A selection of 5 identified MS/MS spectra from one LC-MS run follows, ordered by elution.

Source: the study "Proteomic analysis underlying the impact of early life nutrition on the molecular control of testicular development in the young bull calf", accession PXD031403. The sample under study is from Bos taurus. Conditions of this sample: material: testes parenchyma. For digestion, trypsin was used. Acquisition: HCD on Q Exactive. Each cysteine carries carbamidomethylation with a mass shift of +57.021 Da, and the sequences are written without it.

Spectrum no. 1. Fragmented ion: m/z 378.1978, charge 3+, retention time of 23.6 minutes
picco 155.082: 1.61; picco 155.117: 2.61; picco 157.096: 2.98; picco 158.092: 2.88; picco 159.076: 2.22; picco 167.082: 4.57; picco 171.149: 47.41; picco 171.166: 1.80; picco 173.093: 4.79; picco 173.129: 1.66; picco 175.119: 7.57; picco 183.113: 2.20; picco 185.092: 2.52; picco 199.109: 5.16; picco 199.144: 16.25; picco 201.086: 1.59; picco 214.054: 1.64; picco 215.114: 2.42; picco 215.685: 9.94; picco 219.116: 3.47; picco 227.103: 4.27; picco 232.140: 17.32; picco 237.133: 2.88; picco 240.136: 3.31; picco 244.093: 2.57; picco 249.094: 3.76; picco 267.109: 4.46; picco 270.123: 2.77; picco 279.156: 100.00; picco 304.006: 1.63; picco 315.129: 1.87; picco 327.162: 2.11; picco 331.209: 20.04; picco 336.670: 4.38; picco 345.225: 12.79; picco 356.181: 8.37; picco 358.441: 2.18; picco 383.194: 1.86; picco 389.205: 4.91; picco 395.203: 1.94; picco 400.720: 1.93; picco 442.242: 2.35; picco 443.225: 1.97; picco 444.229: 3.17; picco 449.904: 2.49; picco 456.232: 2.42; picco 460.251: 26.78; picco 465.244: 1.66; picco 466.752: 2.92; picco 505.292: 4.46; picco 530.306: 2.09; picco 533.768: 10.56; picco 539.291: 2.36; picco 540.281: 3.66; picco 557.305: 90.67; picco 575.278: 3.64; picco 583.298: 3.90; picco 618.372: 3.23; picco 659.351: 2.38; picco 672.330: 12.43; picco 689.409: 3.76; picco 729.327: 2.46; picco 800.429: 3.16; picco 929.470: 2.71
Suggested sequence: AENEALAMRK, probability 90%
Modified residues: none
Cleavages seen: 5 of 9
Organism: Bos taurus
Peak annotations:
picco 155.082: 1.61 = unknown; picco 155.117: 2.61 = unknown; picco 157.096: 2.98 = unknown; picco 158.092: 2.88 = unknown; picco 159.076: 2.22 = unknown; picco 167.082: 4.57 = unknown; picco 171.149: 47.41 = unknown; picco 171.166: 1.80 = unknown; picco 173.093: 4.79 = a2; picco 173.129: 1.66 = unknown; picco 175.119: 7.57 = unknown; picco 183.113: 2.20 = unknown; picco 185.092: 2.52 = unknown; picco 199.109: 5.16 = unknown; picco 199.144: 16.25 = unknown; picco 201.086: 1.59 = b2; picco 214.054: 1.64 = unknown; picco 215.114: 2.42 = unknown; picco 215.685: 9.94 = unknown; picco 219.116: 3.47 = unknown; picco 227.103: 4.27 = unknown; picco 232.140: 17.32 = unknown; picco 237.133: 2.88 = unknown; picco 240.136: 3.31 = unknown; picco 244.093: 2.57 = unknown; picco 249.094: 3.76 = unknown; picco 267.109: 4.46 = unknown; picco 270.123: 2.77 = unknown; picco 279.156: 100.00 = unknown; picco 304.006: 1.63 = unknown; picco 315.129: 1.87 = b3; picco 327.162: 2.11 = unknown; picco 331.209: 20.04 = unknown; picco 336.670: 4.38 = unknown; picco 345.225: 12.79 = unknown; picco 356.181: 8.37 = unknown; picco 358.441: 2.18 = unknown; picco 383.194: 1.86 = unknown; picco 389.205: 4.91 = unknown; picco 395.203: 1.94 = unknown; picco 400.720: 1.93 = y7-H2O 2+; picco 442.242: 2.35 = unknown; picco 443.225: 1.97 = unknown; picco 444.229: 3.17 = unknown; picco 449.904: 2.49 = unknown; picco 456.232: 2.42 = unknown; picco 460.251: 26.78 = unknown; picco 465.244: 1.66 = unknown; picco 466.752: 2.92 = y8 2+; picco 505.292: 4.46 = y4; picco 530.306: 2.09 = unknown; picco 533.768: 10.56 = unknown; picco 539.291: 2.36 = unknown; picco 540.281: 3.66 = unknown; picco 557.305: 90.67 = unknown; picco 575.278: 3.64 = unknown; picco 583.298: 3.90 = unknown; picco 618.372: 3.23 = y5; picco 659.351: 2.38 = unknown; picco 672.330: 12.43 = unknown; picco 689.409: 3.76 = y6; picco 729.327: 2.46 = unknown; picco 800.429: 3.16 = unknown; picco 929.470: 2.71 = unknown
Looks chimeric with: TM[Oxidation]VVHEKPDDLGR [z=4] - y1 175.119, y2 232.140, y3 345.225, y4 460.251, y5 575.278, y6 672.330, y8 929.470

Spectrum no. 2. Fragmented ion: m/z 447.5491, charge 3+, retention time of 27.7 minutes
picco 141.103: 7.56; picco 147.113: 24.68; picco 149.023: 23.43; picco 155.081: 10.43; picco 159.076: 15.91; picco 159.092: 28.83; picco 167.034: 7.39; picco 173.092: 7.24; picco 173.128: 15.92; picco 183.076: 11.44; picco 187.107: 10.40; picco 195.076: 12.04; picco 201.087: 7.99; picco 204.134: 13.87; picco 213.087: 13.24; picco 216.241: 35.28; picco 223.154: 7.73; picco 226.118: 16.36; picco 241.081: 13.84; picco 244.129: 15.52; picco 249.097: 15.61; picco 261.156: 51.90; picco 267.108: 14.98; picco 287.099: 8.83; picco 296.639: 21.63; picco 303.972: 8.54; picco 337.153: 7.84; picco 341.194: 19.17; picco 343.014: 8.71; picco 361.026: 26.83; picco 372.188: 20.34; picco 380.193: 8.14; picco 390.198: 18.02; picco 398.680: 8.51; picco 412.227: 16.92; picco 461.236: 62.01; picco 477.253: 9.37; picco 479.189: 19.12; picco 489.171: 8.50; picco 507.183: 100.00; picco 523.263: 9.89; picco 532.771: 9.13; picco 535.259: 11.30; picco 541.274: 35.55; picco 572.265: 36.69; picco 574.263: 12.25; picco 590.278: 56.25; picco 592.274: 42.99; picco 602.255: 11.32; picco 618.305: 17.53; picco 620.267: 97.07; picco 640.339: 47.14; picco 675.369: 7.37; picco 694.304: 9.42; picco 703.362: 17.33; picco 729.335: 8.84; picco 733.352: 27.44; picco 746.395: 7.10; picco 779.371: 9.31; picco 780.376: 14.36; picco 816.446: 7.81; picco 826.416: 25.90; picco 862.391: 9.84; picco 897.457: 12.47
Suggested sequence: EEEHILEAENK, probability 99%
Modified residues: none
Cleavages seen: 8 of 10
Organism: Bos taurus
Peak annotations:
picco 141.103: 7.56 = unknown; picco 147.113: 24.68 = y1; picco 149.023: 23.43 = unknown; picco 155.081: 10.43 = unknown; picco 159.076: 15.91 = unknown; picco 159.092: 28.83 = unknown; picco 167.034: 7.39 = unknown; picco 173.092: 7.24 = EA-CO internal; picco 173.128: 15.92 = unknown; picco 183.076: 11.44 = EA-H2O internal; picco 187.107: 10.40 = unknown; picco 195.076: 12.04 = unknown; picco 201.087: 7.99 = EA internal; picco 204.134: 13.87 = unknown; picco 213.087: 13.24 = unknown; picco 216.241: 35.28 = unknown; picco 223.154: 7.73 = unknown; picco 226.118: 16.36 = unknown; picco 241.081: 13.84 = b2-H2O; picco 244.129: 15.52 = y2-NH3; picco 249.097: 15.61 = EH-H2O internal; picco 261.156: 51.90 = y2; picco 267.108: 14.98 = EH internal; picco 287.099: 8.83 = unknown; picco 296.639: 21.63 = unknown; picco 303.972: 8.54 = unknown; picco 337.153: 7.84 = unknown; picco 341.194: 19.17 = unknown; picco 343.014: 8.71 = unknown; picco 361.026: 26.83 = unknown; picco 372.188: 20.34 = y3-H2O; picco 380.193: 8.14 = EHI internal; picco 390.198: 18.02 = y3; picco 398.680: 8.51 = unknown; picco 412.227: 16.92 = unknown; picco 461.236: 62.01 = y4; picco 477.253: 9.37 = y8 2+; picco 479.189: 19.12 = unknown; picco 489.171: 8.50 = unknown; picco 507.183: 100.00 = b4-H2O; picco 523.263: 9.89 = unknown; picco 532.771: 9.13 = y9-H2O 2+; picco 535.259: 11.30 = unknown; picco 541.274: 35.55 = unknown; picco 572.265: 36.69 = y5-H2O; picco 574.263: 12.25 = unknown; picco 590.278: 56.25 = y5; picco 592.274: 42.99 = unknown; picco 602.255: 11.32 = unknown; picco 618.305: 17.53 = unknown; picco 620.267: 97.07 = b5-H2O; picco 640.339: 47.14 = unknown; picco 675.369: 7.37 = unknown; picco 694.304: 9.42 = unknown; picco 703.362: 17.33 = y6; picco 729.335: 8.84 = unknown; picco 733.352: 27.44 = b6-H2O; picco 746.395: 7.10 = unknown; picco 779.371: 9.31 = unknown; picco 780.376: 14.36 = unknown; picco 816.446: 7.81 = y7; picco 826.416: 25.90 = unknown; picco 862.391: 9.84 = b7-H2O; picco 897.457: 12.47 = unknown
Looks chimeric with: ASNGDAWVEAHGK [z=3] - b2 159.076, y2 204.134, y3 341.194, y4 412.227, y5 541.274, y6 640.339, y7 826.416, y8 897.457

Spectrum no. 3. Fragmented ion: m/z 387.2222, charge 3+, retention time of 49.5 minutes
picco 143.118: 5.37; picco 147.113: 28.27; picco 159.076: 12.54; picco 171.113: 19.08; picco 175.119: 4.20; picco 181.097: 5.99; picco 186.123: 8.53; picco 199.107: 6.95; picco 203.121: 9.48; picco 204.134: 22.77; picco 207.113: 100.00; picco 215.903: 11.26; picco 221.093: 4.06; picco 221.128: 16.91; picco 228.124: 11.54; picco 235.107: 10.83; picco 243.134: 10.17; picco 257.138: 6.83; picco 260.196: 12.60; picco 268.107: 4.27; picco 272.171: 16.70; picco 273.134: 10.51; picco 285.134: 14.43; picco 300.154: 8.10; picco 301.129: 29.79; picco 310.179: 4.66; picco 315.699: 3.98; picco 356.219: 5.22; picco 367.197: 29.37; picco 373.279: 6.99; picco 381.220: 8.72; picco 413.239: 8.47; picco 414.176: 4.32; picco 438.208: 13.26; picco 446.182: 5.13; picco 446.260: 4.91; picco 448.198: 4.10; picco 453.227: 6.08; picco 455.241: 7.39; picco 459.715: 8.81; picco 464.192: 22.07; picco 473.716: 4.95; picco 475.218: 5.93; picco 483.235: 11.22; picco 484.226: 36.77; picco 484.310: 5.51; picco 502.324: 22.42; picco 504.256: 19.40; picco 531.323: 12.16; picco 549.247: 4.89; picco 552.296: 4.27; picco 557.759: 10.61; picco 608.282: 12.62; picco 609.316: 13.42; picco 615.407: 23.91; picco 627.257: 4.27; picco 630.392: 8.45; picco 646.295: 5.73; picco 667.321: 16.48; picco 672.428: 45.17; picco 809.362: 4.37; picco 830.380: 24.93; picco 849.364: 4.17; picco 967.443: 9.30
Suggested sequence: EGLVMVEVRK, probability 90%
Modified residues: none
Cleavages seen: 5 of 9
Organism: Bos taurus
Peak annotations:
picco 143.118: 5.37 = unknown; picco 147.113: 28.27 = y1; picco 159.076: 12.54 = a2; picco 171.113: 19.08 = unknown; picco 175.119: 4.20 = unknown; picco 181.097: 5.99 = unknown; picco 186.123: 8.53 = unknown; picco 199.107: 6.95 = unknown; picco 203.121: 9.48 = unknown; picco 204.134: 22.77 = unknown; picco 207.113: 100.00 = unknown; picco 215.903: 11.26 = unknown; picco 221.093: 4.06 = unknown; picco 221.128: 16.91 = unknown; picco 228.124: 11.54 = unknown; picco 235.107: 10.83 = unknown; picco 243.134: 10.17 = unknown; picco 257.138: 6.83 = unknown; picco 260.196: 12.60 = unknown; picco 268.107: 4.27 = unknown; picco 272.171: 16.70 = unknown; picco 273.134: 10.51 = unknown; picco 285.134: 14.43 = unknown; picco 300.154: 8.10 = b3; picco 301.129: 29.79 = unknown; picco 310.179: 4.66 = unknown; picco 315.699: 3.98 = y5 2+; picco 356.219: 5.22 = unknown; picco 367.197: 29.37 = unknown; picco 373.279: 6.99 = unknown; picco 381.220: 8.72 = y6 2+; picco 413.239: 8.47 = unknown; picco 414.176: 4.32 = unknown; picco 438.208: 13.26 = unknown; picco 446.182: 5.13 = unknown; picco 446.260: 4.91 = unknown; picco 448.198: 4.10 = unknown; picco 453.227: 6.08 = unknown; picco 455.241: 7.39 = unknown; picco 459.715: 8.81 = unknown; picco 464.192: 22.07 = unknown; picco 473.716: 4.95 = unknown; picco 475.218: 5.93 = unknown; picco 483.235: 11.22 = unknown; picco 484.226: 36.77 = unknown; picco 484.310: 5.51 = unknown; picco 502.324: 22.42 = unknown; picco 504.256: 19.40 = unknown; picco 531.323: 12.16 = y4; picco 549.247: 4.89 = unknown; picco 552.296: 4.27 = unknown; picco 557.759: 10.61 = unknown; picco 608.282: 12.62 = unknown; picco 609.316: 13.42 = unknown; picco 615.407: 23.91 = unknown; picco 627.257: 4.27 = unknown; picco 630.392: 8.45 = y5; picco 646.295: 5.73 = unknown; picco 667.321: 16.48 = unknown; picco 672.428: 45.17 = unknown; picco 809.362: 4.37 = unknown; picco 830.380: 24.93 = unknown; picco 849.364: 4.17 = unknown; picco 967.443: 9.30 = unknown
Looks chimeric with: AYPTFHYYHYGK [z=4] - y2 204.134, b2 235.107, y3 367.197, y4 504.256, y5 667.321, y6 830.380, y7 967.443

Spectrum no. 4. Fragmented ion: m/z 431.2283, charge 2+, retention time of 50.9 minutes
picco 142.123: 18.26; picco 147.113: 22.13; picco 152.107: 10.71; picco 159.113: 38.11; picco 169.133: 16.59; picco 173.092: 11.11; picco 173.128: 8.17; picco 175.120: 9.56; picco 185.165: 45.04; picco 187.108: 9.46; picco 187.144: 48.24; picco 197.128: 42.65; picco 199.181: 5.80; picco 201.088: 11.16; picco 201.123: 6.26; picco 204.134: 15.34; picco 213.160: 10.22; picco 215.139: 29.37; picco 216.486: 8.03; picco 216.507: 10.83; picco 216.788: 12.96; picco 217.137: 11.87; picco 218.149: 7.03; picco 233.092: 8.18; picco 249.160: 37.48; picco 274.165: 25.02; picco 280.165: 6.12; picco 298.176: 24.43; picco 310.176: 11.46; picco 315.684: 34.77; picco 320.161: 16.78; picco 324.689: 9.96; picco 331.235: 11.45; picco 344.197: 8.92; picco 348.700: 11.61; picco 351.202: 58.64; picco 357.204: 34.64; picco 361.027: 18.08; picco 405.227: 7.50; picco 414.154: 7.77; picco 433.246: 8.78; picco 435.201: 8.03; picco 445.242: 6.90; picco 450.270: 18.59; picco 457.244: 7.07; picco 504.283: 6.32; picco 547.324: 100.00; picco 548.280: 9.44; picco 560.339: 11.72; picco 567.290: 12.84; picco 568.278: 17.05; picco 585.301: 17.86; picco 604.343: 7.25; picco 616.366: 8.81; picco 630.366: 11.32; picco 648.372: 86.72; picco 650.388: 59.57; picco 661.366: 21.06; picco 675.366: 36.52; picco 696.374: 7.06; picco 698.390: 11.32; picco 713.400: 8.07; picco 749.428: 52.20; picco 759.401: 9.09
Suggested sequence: AELLEMR, probability 90%
Modified residues: none
Cleavages seen: 4 of 6
Organism: Bos taurus
Peak annotations:
picco 142.123: 18.26 = unknown; picco 147.113: 22.13 = unknown; picco 152.107: 10.71 = unknown; picco 159.113: 38.11 = unknown; picco 169.133: 16.59 = unknown; picco 173.092: 11.11 = a2; picco 173.128: 8.17 = unknown; picco 175.120: 9.56 = y1; picco 185.165: 45.04 = unknown; picco 187.108: 9.46 = unknown; picco 187.144: 48.24 = unknown; picco 197.128: 42.65 = unknown; picco 199.181: 5.80 = unknown; picco 201.088: 11.16 = b2; picco 201.123: 6.26 = unknown; picco 204.134: 15.34 = unknown; picco 213.160: 10.22 = unknown; picco 215.139: 29.37 = unknown; picco 216.486: 8.03 = unknown; picco 216.507: 10.83 = unknown; picco 216.788: 12.96 = unknown; picco 217.137: 11.87 = unknown; picco 218.149: 7.03 = unknown; picco 233.092: 8.18 = unknown; picco 249.160: 37.48 = unknown; picco 274.165: 25.02 = unknown; picco 280.165: 6.12 = unknown; picco 298.176: 24.43 = unknown; picco 310.176: 11.46 = unknown; picco 315.684: 34.77 = unknown; picco 320.161: 16.78 = unknown; picco 324.689: 9.96 = unknown; picco 331.235: 11.45 = unknown; picco 344.197: 8.92 = unknown; picco 348.700: 11.61 = unknown; picco 351.202: 58.64 = unknown; picco 357.204: 34.64 = unknown; picco 361.027: 18.08 = unknown; picco 405.227: 7.50 = unknown; picco 414.154: 7.77 = unknown; picco 433.246: 8.78 = unknown; picco 435.201: 8.03 = y3; picco 445.242: 6.90 = unknown; picco 450.270: 18.59 = unknown; picco 457.244: 7.07 = unknown; picco 504.283: 6.32 = unknown; picco 547.324: 100.00 = unknown; picco 548.280: 9.44 = y4; picco 560.339: 11.72 = unknown; picco 567.290: 12.84 = unknown; picco 568.278: 17.05 = unknown; picco 585.301: 17.86 = unknown; picco 604.343: 7.25 = unknown; picco 616.366: 8.81 = unknown; picco 630.366: 11.32 = unknown; picco 648.372: 86.72 = unknown; picco 650.388: 59.57 = unknown; picco 661.366: 21.06 = y5; picco 675.366: 36.52 = unknown; picco 696.374: 7.06 = unknown; picco 698.390: 11.32 = unknown; picco 713.400: 8.07 = unknown; picco 749.428: 52.20 = unknown; picco 759.401: 9.09 = unknown

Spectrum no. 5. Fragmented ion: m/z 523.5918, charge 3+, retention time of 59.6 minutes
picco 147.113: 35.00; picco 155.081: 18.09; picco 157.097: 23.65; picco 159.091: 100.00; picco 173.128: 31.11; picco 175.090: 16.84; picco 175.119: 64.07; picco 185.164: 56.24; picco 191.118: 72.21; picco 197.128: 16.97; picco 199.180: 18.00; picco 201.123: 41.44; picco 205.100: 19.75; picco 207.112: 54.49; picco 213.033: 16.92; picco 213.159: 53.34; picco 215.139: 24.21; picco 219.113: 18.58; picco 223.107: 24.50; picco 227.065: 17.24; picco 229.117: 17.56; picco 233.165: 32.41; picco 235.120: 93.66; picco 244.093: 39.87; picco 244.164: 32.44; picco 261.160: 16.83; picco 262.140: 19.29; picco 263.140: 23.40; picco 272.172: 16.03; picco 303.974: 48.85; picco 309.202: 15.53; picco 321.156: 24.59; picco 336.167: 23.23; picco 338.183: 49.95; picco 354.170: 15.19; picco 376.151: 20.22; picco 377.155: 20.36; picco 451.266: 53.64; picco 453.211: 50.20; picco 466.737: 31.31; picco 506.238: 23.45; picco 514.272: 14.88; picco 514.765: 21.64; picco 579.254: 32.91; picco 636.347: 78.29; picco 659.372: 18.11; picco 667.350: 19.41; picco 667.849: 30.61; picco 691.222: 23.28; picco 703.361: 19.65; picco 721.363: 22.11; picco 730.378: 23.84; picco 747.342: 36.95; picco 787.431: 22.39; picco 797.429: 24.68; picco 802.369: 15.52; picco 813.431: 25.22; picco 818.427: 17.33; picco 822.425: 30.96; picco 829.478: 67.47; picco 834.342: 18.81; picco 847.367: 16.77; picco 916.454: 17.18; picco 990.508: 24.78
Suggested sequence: DQPHTPAWNAIYR, probability 99%
Modified residues: none
Cleavages seen: 7 of 12
Organism: Bos taurus
Peak annotations:
picco 147.113: 35.00 = unknown; picco 155.081: 18.09 = unknown; picco 157.097: 23.65 = unknown; picco 159.091: 100.00 = imm W; picco 173.128: 31.11 = unknown; picco 175.090: 16.84 = unknown; picco 175.119: 64.07 = y1; picco 185.164: 56.24 = unknown; picco 191.118: 72.21 = unknown; picco 197.128: 16.97 = unknown; picco 199.180: 18.00 = unknown; picco 201.123: 41.44 = unknown; picco 205.100: 19.75 = unknown; picco 207.112: 54.49 = unknown; picco 213.033: 16.92 = unknown; picco 213.159: 53.34 = unknown; picco 215.139: 24.21 = unknown; picco 219.113: 18.58 = unknown; picco 223.107: 24.50 = unknown; picco 227.065: 17.24 = b2-NH3; picco 229.117: 17.56 = unknown; picco 233.165: 32.41 = unknown; picco 235.120: 93.66 = unknown; picco 244.093: 39.87 = b2; picco 244.164: 32.44 = unknown; picco 261.160: 16.83 = unknown; picco 262.140: 19.29 = unknown; picco 263.140: 23.40 = unknown; picco 272.172: 16.03 = unknown; picco 303.974: 48.85 = unknown; picco 309.202: 15.53 = unknown; picco 321.156: 24.59 = y2-NH3; picco 336.167: 23.23 = PHT internal; picco 338.183: 49.95 = y2; picco 354.170: 15.19 = unknown; picco 376.151: 20.22 = unknown; picco 377.155: 20.36 = unknown; picco 451.266: 53.64 = y3; picco 453.211: 50.20 = unknown; picco 466.737: 31.31 = unknown; picco 506.238: 23.45 = unknown; picco 514.272: 14.88 = unknown; picco 514.765: 21.64 = unknown; picco 579.254: 32.91 = b5; picco 636.347: 78.29 = y5; picco 659.372: 18.11 = unknown; picco 667.350: 19.41 = unknown; picco 667.849: 30.61 = unknown; picco 691.222: 23.28 = unknown; picco 703.361: 19.65 = unknown; picco 721.363: 22.11 = unknown; picco 730.378: 23.84 = unknown; picco 747.342: 36.95 = b7; picco 787.431: 22.39 = unknown; picco 797.429: 24.68 = unknown; picco 802.369: 15.52 = unknown; picco 813.431: 25.22 = unknown; picco 818.427: 17.33 = unknown; picco 822.425: 30.96 = y6; picco 829.478: 67.47 = unknown; picco 834.342: 18.81 = unknown; picco 847.367: 16.77 = unknown; picco 916.454: 17.18 = unknown; picco 990.508: 24.78 = y8